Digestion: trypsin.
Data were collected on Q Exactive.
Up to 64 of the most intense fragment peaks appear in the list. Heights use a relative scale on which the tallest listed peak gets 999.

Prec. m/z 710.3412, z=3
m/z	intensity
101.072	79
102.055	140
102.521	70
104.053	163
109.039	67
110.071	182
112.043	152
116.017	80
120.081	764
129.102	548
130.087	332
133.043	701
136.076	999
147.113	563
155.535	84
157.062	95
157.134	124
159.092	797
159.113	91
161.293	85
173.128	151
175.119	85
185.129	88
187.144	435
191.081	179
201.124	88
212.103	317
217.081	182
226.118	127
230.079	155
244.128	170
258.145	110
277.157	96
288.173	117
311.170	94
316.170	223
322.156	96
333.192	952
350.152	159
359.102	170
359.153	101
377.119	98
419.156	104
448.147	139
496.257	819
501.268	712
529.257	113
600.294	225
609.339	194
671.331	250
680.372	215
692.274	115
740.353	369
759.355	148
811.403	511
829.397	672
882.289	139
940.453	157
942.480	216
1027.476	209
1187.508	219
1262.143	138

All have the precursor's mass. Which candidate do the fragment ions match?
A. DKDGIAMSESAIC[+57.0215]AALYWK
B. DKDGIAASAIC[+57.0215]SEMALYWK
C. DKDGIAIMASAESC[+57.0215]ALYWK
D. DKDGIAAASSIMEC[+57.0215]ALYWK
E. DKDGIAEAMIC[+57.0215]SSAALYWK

B, which is DKDGIAASAIC[+57.0215]SEMALYWK. A count of matched b and y ions gives 9 for A, 16 for B, 9 for C, 11 for D and 9 for E.

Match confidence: high, 99%
Assigned peaks:
136.08: immonium Y
333.19: y2
496.26: y3
159.09: immonium W
133.04: immonium C(cam)
829.40: b9
147.11: y1
129.10: y1-H2O
811.40: y6
740.35: b8-H2O
130.09: y1-NH3
671.33: b7
600.29: b6
316.17: y2-NH3
1187.51: y9
942.48: b10
680.37: y5
1027.48: y8
609.34: y4
217.08: int. SE
244.13: b2
104.05: immonium M
940.45: y7
102.06: immonium E
226.12: b2-H2O
157.13: int. IA-CO
529.26: b5
419.16: int. SEMA
359.15: b3
185.13: int. IA